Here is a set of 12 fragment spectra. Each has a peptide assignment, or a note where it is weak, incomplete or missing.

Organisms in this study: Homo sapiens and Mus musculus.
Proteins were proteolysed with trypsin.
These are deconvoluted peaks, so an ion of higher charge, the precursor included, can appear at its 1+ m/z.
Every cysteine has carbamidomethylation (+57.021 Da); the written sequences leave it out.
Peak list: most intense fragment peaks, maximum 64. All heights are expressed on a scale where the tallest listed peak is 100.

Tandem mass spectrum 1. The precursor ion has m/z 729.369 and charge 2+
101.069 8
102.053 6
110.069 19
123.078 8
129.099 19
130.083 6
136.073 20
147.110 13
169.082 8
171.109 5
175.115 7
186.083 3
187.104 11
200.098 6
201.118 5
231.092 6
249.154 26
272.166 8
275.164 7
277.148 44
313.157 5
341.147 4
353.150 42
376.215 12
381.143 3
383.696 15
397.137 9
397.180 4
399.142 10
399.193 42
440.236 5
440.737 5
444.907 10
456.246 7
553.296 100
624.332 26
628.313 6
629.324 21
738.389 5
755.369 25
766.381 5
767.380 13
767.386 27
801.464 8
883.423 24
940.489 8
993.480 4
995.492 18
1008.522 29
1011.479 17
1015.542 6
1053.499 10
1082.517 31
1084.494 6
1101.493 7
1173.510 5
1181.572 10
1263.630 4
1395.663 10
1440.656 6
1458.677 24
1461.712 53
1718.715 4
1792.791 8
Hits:
- [Acetyl]-MLLDPTNPSAGTAK [low]
Fragment matches:
101.069 8 none
102.053 6 none
110.069 19 none
123.078 8 none
129.099 19 none
130.083 6 none
136.073 20 none
147.110 13 none
169.082 8 none
171.109 5 none
175.115 7 none
186.083 3 none
187.104 11 none
200.098 6 none
201.118 5 none
231.092 6 none
249.154 26 none
272.166 8 none
275.164 7 none
277.148 44 none
313.157 5 none
341.147 4 none
353.150 42 none
376.215 12 y4
381.143 3 none
383.696 15 none
397.137 9 none
397.180 4 none
399.142 10 none
399.193 42 none
440.236 5 none
440.737 5 none
444.907 10 none
456.246 7 none
553.296 100 none
624.332 26 none
628.313 6 none
629.324 21 none
738.389 5 none
755.369 25 none
766.381 5 none
767.380 13 none
767.386 27 none
801.464 8 none
883.423 24 none
940.489 8 none
993.480 4 b9-H2O
995.492 18 none
1008.522 29 none
1011.479 17 b9
1015.542 6 none
1053.499 10 none
1082.517 31 b10
1084.494 6 none
1101.493 7 none
1173.510 5 none
1181.572 10 none
1263.630 4 none
1395.663 10 none
1440.656 6 none
1458.677 24 none
1461.712 53 none
1718.715 4 none
1792.791 8 none

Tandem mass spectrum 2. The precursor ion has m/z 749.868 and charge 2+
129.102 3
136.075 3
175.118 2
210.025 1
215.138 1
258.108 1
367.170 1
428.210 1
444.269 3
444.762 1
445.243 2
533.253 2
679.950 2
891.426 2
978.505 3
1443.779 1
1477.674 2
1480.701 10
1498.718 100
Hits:
- ELYDRYGEQGLR [low]
Fragment matches:
129.102 3 none
136.075 3 Y immonium
175.118 2 y1
210.025 1 none
215.138 1 a2
258.108 1 none
367.170 1 none
428.210 1 none
444.269 3 none
444.762 1 none
445.243 2 none
533.253 2 none
679.950 2 none
891.426 2 none
978.505 3 y8
1443.779 1 none
1477.674 2 none
1480.701 10 none
1498.718 100 none

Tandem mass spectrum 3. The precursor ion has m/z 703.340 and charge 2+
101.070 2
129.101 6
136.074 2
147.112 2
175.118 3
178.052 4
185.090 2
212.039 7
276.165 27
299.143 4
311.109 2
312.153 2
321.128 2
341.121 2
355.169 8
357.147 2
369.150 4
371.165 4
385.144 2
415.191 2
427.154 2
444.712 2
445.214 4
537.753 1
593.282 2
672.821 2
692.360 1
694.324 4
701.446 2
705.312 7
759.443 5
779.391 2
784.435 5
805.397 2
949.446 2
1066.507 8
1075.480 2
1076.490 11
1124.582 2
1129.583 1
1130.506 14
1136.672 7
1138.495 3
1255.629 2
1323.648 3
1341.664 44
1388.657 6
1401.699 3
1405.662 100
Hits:
- EM[Oxidation]GTPDVRIDTR [fairly high]
Fragment matches:
101.070 2 none
129.101 6 none
136.074 2 none
147.112 2 none
175.118 3 y1
178.052 4 none
185.090 2 none
212.039 7 none
276.165 27 y2
299.143 4 none
311.109 2 none
312.153 2 none
321.128 2 none
341.121 2 none
355.169 8 none
357.147 2 none
369.150 4 none
371.165 4 none
385.144 2 none
415.191 2 none
427.154 2 none
444.712 2 none
445.214 4 none
537.753 1 none
593.282 2 none
672.821 2 none
692.360 1 none
694.324 4 parent-H2O(2+)
701.446 2 none
705.312 7 none
759.443 5 y6
779.391 2 none
784.435 5 none
805.397 2 none
949.446 2 none
1066.507 8 b10-CH4SO
1075.480 2 none
1076.490 11 none
1124.582 2 none
1129.583 1 y10
1130.506 14 b10
1136.672 7 none
1138.495 3 none
1255.629 2 none
1323.648 3 none
1341.664 44 none
1388.657 6 none
1401.699 3 none
1405.662 100 parent

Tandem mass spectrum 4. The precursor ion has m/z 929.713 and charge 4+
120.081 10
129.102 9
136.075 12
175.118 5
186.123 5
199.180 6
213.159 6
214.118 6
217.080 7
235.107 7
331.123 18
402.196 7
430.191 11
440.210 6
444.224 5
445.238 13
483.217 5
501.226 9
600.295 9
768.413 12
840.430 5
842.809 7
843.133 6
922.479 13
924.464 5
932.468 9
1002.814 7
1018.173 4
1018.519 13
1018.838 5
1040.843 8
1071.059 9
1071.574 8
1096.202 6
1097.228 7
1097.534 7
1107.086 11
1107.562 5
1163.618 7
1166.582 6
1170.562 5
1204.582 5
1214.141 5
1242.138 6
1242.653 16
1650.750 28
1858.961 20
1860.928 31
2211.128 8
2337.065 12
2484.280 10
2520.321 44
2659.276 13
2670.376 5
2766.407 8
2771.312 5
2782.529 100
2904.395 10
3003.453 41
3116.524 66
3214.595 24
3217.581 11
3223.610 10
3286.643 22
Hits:
- SENVAVLVDEPLIHATTYIPLDNANSNLM[Oxidation]M[Oxidation]DKR [fairly high]
Fragment matches:
120.081 10 none
129.102 9 none
136.075 12 Y immonium
175.118 5 y1
186.123 5 none
199.180 6 none
213.159 6 none
214.118 6 none
217.080 7 b2
235.107 7 none
331.123 18 b3
402.196 7 a4
430.191 11 b4
440.210 6 int PLDN
444.224 5 none
445.238 13 none
483.217 5 b5-H2O
501.226 9 b5
600.295 9 b6
768.413 12 none
840.430 5 none
842.809 7 none
843.133 6 none
922.479 13 none
924.464 5 none
932.468 9 none
1002.814 7 none
1018.173 4 none
1018.519 13 none
1018.838 5 none
1040.843 8 none
1071.059 9 none
1071.574 8 none
1096.202 6 y29(3+)
1097.228 7 none
1097.534 7 none
1107.086 11 none
1107.562 5 none
1163.618 7 none
1166.582 6 none
1170.562 5 none
1204.582 5 none
1214.141 5 none
1242.138 6 none
1242.653 16 none
1650.750 28 y14
1858.961 20 none
1860.928 31 none
2211.128 8 none
2337.065 12 y20
2484.280 10 none
2520.321 44 none
2659.276 13 none
2670.376 5 none
2766.407 8 none
2771.312 5 y24-H2O
2782.529 100 none
2904.395 10 y25
3003.453 41 y26
3116.524 66 y27
3214.595 24 none
3217.581 11 none
3223.610 10 none
3286.643 22 y29

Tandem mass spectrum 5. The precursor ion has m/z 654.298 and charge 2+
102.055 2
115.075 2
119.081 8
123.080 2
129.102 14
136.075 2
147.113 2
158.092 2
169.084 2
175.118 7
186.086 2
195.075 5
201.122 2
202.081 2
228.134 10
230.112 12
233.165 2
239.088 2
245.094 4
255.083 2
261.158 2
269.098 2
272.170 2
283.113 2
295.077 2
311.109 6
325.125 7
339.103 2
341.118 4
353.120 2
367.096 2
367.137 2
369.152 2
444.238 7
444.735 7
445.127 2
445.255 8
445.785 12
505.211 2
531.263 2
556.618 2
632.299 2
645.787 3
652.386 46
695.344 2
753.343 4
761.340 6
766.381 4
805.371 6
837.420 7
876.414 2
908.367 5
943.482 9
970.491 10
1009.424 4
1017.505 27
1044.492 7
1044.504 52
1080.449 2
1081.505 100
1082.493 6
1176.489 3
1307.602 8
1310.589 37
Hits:
- INATM[Oxidation]EDVNER [fairly high]
Fragment matches:
102.055 2 E immonium
115.075 2 none
119.081 8 none
123.080 2 none
129.102 14 none
136.075 2 none
147.113 2 none
158.092 2 y1-NH3
169.084 2 none
175.118 7 y1
186.086 2 none
195.075 5 none
201.122 2 none
202.081 2 none
228.134 10 b2
230.112 12 none
233.165 2 none
239.088 2 none
245.094 4 none
255.083 2 none
261.158 2 none
269.098 2 none
272.170 2 none
283.113 2 none
295.077 2 none
311.109 6 none
325.125 7 none
339.103 2 none
341.118 4 none
353.120 2 none
367.096 2 none
367.137 2 none
369.152 2 none
444.238 7 none
444.735 7 none
445.127 2 none
445.255 8 none
445.785 12 none
505.211 2 y8(2+)
531.263 2 none
556.618 2 none
632.299 2 y5
645.787 3 parent-NH3(2+)
652.386 46 none
695.344 2 none
753.343 4 none
761.340 6 y6
766.381 4 none
805.371 6 none
837.420 7 none
876.414 2 none
908.367 5 y7
943.482 9 none
970.491 10 none
1009.424 4 y8
1017.505 27 none
1044.492 7 none
1044.504 52 none
1080.449 2 y9
1081.505 100 none
1082.493 6 none
1176.489 3 y10-H2O
1307.602 8 none
1310.589 37 none

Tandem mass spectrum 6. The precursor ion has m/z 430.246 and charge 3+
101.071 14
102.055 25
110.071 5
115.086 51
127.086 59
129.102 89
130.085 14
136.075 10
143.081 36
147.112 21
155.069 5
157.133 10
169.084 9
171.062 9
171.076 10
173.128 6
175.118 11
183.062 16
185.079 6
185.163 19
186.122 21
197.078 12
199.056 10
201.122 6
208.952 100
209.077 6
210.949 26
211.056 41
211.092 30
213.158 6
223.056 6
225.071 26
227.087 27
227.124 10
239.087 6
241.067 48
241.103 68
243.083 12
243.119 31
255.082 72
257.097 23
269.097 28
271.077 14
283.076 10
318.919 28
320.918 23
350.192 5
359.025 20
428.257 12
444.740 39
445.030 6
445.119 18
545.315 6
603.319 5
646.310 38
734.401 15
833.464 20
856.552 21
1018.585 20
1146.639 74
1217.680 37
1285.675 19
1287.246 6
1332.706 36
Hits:
- AAGLESAATIRTK [fairly high]
Fragment matches:
101.071 14 none
102.055 25 E immonium
110.071 5 none
115.086 51 a2
127.086 59 none
129.102 89 y1-H2O
130.085 14 y1-NH3
136.075 10 none
143.081 36 b2
147.112 21 y1
155.069 5 none
157.133 10 none
169.084 9 none
171.062 9 none
171.076 10 none
173.128 6 none
175.118 11 none
183.062 16 none
185.079 6 none
185.163 19 none
186.122 21 none
197.078 12 none
199.056 10 none
201.122 6 none
208.952 100 none
209.077 6 none
210.949 26 none
211.056 41 none
211.092 30 none
213.158 6 none
223.056 6 none
225.071 26 none
227.087 27 none
227.124 10 none
239.087 6 none
241.067 48 none
241.103 68 none
243.083 12 none
243.119 31 none
255.082 72 none
257.097 23 none
269.097 28 none
271.077 14 none
283.076 10 none
318.919 28 none
320.918 23 none
350.192 5 none
359.025 20 none
428.257 12 none
444.740 39 none
445.030 6 none
445.119 18 none
545.315 6 y10(2+)
603.319 5 none
646.310 38 none
734.401 15 none
833.464 20 none
856.552 21 none
1018.585 20 none
1146.639 74 y11
1217.680 37 y12
1285.675 19 none
1287.246 6 none
1332.706 36 none

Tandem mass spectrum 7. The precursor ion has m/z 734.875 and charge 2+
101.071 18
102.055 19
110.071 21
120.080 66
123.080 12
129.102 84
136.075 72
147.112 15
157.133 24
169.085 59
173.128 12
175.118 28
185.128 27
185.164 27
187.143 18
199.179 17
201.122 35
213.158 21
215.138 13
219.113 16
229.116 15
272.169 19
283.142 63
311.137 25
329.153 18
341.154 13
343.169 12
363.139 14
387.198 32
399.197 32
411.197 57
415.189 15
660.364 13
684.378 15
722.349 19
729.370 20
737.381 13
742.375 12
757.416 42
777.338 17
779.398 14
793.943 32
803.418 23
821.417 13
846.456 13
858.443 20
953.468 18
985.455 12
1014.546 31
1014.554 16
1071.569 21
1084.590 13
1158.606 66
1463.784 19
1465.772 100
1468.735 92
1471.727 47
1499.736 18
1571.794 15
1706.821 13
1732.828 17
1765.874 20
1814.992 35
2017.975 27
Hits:
- YFSGPAITLENTR [fairly high]
Fragment matches:
101.071 18 none
102.055 19 E immonium
110.071 21 none
120.080 66 F immonium
123.080 12 none
129.102 84 none
136.075 72 Y immonium
147.112 15 none
157.133 24 none
169.085 59 none
173.128 12 none
175.118 28 y1
185.128 27 none
185.164 27 none
187.143 18 none
199.179 17 none
201.122 35 none
213.158 21 none
215.138 13 none
219.113 16 none
229.116 15 none
272.169 19 none
283.142 63 a2
311.137 25 b2
329.153 18 none
341.154 13 none
343.169 12 none
363.139 14 none
387.198 32 none
399.197 32 none
411.197 57 none
415.189 15 none
660.364 13 none
684.378 15 none
722.349 19 none
729.370 20 none
737.381 13 none
742.375 12 none
757.416 42 none
777.338 17 none
779.398 14 none
793.943 32 none
803.418 23 none
821.417 13 none
846.456 13 y7
858.443 20 none
953.468 18 none
985.455 12 none
1014.546 31 none
1014.554 16 y9
1071.569 21 y10
1084.590 13 none
1158.606 66 y11
1463.784 19 none
1465.772 100 none
1468.735 92 parent
1471.727 47 none
1499.736 18 none
1571.794 15 none
1706.821 13 none
1732.828 17 none
1765.874 20 none
1814.992 35 none
2017.975 27 none

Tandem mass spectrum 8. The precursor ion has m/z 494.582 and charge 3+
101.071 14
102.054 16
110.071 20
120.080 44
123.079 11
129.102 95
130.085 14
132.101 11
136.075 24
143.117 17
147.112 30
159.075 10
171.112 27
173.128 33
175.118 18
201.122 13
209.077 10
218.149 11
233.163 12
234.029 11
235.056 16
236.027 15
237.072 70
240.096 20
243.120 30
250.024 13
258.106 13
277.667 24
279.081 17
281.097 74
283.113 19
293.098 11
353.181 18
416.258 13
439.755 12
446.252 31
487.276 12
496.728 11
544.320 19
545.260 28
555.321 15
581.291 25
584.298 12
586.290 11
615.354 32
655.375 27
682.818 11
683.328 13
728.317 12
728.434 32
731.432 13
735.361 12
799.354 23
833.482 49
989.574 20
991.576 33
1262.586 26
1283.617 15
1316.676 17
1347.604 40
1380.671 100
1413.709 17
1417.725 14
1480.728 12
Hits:
- TPGKEAVAM[Oxidation]ESFAK [fairly high]
- TPGKEAVAMESYAK [very low]
Fragment matches (best match):
101.071 14 none
102.054 16 E immonium
110.071 20 none
120.080 44 F immonium
123.079 11 none
129.102 95 y1-H2O
130.085 14 y1-NH3
132.101 11 none
136.075 24 none
143.117 17 none
147.112 30 y1
159.075 10 none
171.112 27 a2
173.128 33 none
175.118 18 none
201.122 13 y2-NH3
209.077 10 none
218.149 11 y2
233.163 12 none
234.029 11 none
235.056 16 none
236.027 15 none
237.072 70 none
240.096 20 none
243.120 30 none
250.024 13 none
258.106 13 none
277.667 24 none
279.081 17 none
281.097 74 none
283.113 19 none
293.098 11 none
353.181 18 none
416.258 13 none
439.755 12 none
446.252 31 none
487.276 12 none
496.728 11 none
544.320 19 none
545.260 28 none
555.321 15 none
581.291 25 y5
584.298 12 b6
586.290 11 none
615.354 32 none
655.375 27 none
682.818 11 none
683.328 13 none
728.317 12 y6
728.434 32 none
731.432 13 none
735.361 12 y7-CH4SO
799.354 23 y7
833.482 49 none
989.574 20 none
991.576 33 none
1262.586 26 none
1283.617 15 y12
1316.676 17 y13-CH4SO
1347.604 40 none
1380.671 100 y13
1413.709 17 none
1417.725 14 none
1480.728 12 none

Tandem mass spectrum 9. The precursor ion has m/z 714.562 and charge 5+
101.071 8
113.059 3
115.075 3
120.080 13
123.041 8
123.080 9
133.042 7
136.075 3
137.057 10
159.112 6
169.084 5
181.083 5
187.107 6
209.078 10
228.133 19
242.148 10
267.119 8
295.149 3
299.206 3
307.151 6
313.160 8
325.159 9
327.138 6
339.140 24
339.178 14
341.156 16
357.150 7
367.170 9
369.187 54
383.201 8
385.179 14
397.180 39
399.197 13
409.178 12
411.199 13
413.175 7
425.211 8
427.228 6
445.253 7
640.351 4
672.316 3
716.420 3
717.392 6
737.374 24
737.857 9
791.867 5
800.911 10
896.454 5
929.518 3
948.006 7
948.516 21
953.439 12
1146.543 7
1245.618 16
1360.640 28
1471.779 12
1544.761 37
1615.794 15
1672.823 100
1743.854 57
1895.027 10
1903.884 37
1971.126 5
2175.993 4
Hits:
- GGIVDEGALLRALQSGQCAGAALDVFTEEPPRDR [fairly high]
Fragment matches:
101.071 8 Q immonium
113.059 3 none
115.075 3 none
120.080 13 F immonium
123.041 8 none
123.080 9 none
133.042 7 C(cam) immonium
136.075 3 none
137.057 10 none
159.112 6 none
169.084 5 none
181.083 5 none
187.107 6 none
209.078 10 none
228.133 19 b3
242.148 10 int LQ
267.119 8 none
295.149 3 none
299.206 3 none
307.151 6 none
313.160 8 none
325.159 9 none
327.138 6 none
339.140 24 none
339.178 14 none
341.156 16 none
357.150 7 none
367.170 9 none
369.187 54 int PRD
383.201 8 none
385.179 14 none
397.180 39 none
399.197 13 none
409.178 12 none
411.199 13 none
413.175 7 none
425.211 8 none
427.228 6 none
445.253 7 none
640.351 4 y5
672.316 3 y11-NH3(2+)
716.420 3 none
717.392 6 none
737.374 24 none
737.857 9 none
791.867 5 none
800.911 10 none
896.454 5 none
929.518 3 none
948.006 7 none
948.516 21 none
953.439 12 none
1146.543 7 y9
1245.618 16 y10
1360.640 28 y11
1471.779 12 none
1544.761 37 y13
1615.794 15 y14
1672.823 100 y15
1743.854 57 y16
1895.027 10 none
1903.884 37 y17
1971.126 5 none
2175.993 4 y20

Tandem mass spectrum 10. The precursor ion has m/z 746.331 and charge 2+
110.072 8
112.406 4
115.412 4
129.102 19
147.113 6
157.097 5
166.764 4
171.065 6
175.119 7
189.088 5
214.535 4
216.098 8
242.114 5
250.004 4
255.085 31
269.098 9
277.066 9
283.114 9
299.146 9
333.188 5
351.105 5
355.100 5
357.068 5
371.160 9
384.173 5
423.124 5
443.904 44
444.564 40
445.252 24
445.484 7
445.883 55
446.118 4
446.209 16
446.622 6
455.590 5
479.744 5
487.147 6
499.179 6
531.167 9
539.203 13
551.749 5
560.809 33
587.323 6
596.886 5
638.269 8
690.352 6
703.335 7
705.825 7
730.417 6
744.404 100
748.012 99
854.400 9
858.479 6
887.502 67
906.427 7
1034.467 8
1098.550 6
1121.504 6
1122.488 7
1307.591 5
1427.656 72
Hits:
- SPGESQSEDIEASR [fairly high]
Fragment matches:
110.072 8 none
112.406 4 none
115.412 4 none
129.102 19 none
147.113 6 none
157.097 5 a2
166.764 4 none
171.065 6 none
175.119 7 y1
189.088 5 none
214.535 4 none
216.098 8 none
242.114 5 b3
250.004 4 none
255.085 31 none
269.098 9 none
277.066 9 none
283.114 9 none
299.146 9 none
333.188 5 y3
351.105 5 none
355.100 5 none
357.068 5 none
371.160 9 b4
384.173 5 none
423.124 5 none
443.904 44 none
444.564 40 none
445.252 24 none
445.484 7 none
445.883 55 none
446.118 4 none
446.209 16 none
446.622 6 none
455.590 5 none
479.744 5 none
487.147 6 none
499.179 6 none
531.167 9 none
539.203 13 none
551.749 5 none
560.809 33 none
587.323 6 none
596.886 5 none
638.269 8 none
690.352 6 y6
703.335 7 none
705.825 7 none
730.417 6 none
744.404 100 none
748.012 99 none
854.400 9 none
858.479 6 none
887.502 67 none
906.427 7 y8
1034.467 8 y9
1098.550 6 none
1121.504 6 y10
1122.488 7 none
1307.591 5 y12
1427.656 72 none

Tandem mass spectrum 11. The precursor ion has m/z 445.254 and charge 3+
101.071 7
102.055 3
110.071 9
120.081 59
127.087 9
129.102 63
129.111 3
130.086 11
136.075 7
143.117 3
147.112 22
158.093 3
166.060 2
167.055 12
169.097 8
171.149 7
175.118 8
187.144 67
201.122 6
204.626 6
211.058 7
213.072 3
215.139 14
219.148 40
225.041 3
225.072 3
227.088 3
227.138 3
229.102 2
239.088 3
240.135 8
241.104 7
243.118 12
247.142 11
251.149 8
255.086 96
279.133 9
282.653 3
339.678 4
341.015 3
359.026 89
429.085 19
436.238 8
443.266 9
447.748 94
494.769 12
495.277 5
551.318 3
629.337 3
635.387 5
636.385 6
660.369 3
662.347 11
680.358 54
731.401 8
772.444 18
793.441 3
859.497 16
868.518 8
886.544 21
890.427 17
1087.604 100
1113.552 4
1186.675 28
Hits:
- FVVEKAEQQKK [high]
Fragment matches:
101.071 7 Q immonium
102.055 3 E immonium
110.071 9 none
120.081 59 F immonium
127.087 9 none
129.102 63 y1-H2O
129.111 3 none
130.086 11 y1-NH3
136.075 7 none
143.117 3 none
147.112 22 y1
158.093 3 none
166.060 2 none
167.055 12 none
169.097 8 none
171.149 7 none
175.118 8 none
187.144 67 none
201.122 6 none
204.626 6 none
211.058 7 none
213.072 3 none
215.139 14 none
219.148 40 a2
225.041 3 none
225.072 3 none
227.088 3 none
227.138 3 none
229.102 2 none
239.088 3 none
240.135 8 none
241.104 7 none
243.118 12 none
247.142 11 b2
251.149 8 none
255.086 96 none
279.133 9 none
282.653 3 none
339.678 4 none
341.015 3 none
359.026 89 none
429.085 19 none
436.238 8 none
443.266 9 none
447.748 94 none
494.769 12 y8(2+)
495.277 5 none
551.318 3 none
629.337 3 none
635.387 5 none
636.385 6 none
660.369 3 y5
662.347 11 none
680.358 54 none
731.401 8 y6
772.444 18 none
793.441 3 none
859.497 16 y7
868.518 8 none
886.544 21 none
890.427 17 none
1087.604 100 y9
1113.552 4 none
1186.675 28 y10

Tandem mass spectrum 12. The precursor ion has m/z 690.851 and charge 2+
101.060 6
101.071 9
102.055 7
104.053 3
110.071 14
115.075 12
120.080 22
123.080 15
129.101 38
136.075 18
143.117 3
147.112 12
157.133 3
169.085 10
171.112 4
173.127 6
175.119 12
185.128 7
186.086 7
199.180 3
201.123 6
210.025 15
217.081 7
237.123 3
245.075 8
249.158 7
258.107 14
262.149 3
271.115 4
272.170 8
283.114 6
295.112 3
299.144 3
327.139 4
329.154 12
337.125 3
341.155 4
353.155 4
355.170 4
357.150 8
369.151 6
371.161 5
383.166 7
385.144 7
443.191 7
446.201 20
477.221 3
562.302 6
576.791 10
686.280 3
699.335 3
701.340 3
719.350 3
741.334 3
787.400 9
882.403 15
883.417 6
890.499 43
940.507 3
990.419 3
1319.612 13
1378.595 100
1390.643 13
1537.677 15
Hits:
- AADLKYIEACAR [fairly high]
Fragment matches:
101.060 6 none
101.071 9 none
102.055 7 E immonium
104.053 3 none
110.071 14 none
115.075 12 none
120.080 22 none
123.080 15 none
129.101 38 none
136.075 18 Y immonium
143.117 3 none
147.112 12 none
157.133 3 none
169.085 10 none
171.112 4 none
173.127 6 none
175.119 12 y1
185.128 7 none
186.086 7 none
199.180 3 none
201.123 6 none
210.025 15 none
217.081 7 none
237.123 3 none
245.075 8 none
249.158 7 none
258.107 14 b3
262.149 3 none
271.115 4 none
272.170 8 none
283.114 6 none
295.112 3 none
299.144 3 none
327.139 4 none
329.154 12 none
337.125 3 none
341.155 4 none
353.155 4 none
355.170 4 none
357.150 8 none
369.151 6 none
371.161 5 none
383.166 7 none
385.144 7 none
443.191 7 none
446.201 20 none
477.221 3 y4
562.302 6 y9(2+)
576.791 10 none
686.280 3 none
699.335 3 none
701.340 3 y6-H2O
719.350 3 y6
741.334 3 none
787.400 9 none
882.403 15 y7
883.417 6 none
890.499 43 none
940.507 3 none
990.419 3 none
1319.612 13 none
1378.595 100 none
1390.643 13 none
1537.677 15 none